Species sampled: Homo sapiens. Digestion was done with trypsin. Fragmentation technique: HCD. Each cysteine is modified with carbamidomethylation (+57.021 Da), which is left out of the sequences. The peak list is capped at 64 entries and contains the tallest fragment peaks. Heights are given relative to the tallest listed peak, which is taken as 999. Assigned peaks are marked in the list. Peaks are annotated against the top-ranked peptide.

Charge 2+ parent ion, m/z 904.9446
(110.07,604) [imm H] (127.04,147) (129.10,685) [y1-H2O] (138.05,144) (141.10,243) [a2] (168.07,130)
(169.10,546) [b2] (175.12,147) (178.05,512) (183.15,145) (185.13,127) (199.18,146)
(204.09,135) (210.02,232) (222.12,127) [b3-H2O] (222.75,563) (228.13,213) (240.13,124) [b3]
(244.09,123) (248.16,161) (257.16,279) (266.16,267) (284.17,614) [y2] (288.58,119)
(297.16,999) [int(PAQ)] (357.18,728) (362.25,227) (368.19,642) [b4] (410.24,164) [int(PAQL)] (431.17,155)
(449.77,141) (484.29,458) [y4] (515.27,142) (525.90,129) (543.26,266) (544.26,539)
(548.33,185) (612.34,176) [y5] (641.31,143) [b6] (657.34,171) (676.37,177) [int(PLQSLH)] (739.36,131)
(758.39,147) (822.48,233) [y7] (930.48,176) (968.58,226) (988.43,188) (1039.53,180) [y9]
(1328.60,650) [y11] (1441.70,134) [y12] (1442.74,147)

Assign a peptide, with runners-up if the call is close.
APAQLCEGCPLQSLHK (prob. 99%)

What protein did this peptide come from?
TBC1 domain family member 1 (TBC1D1, Q86TI0), residues 382 to 397.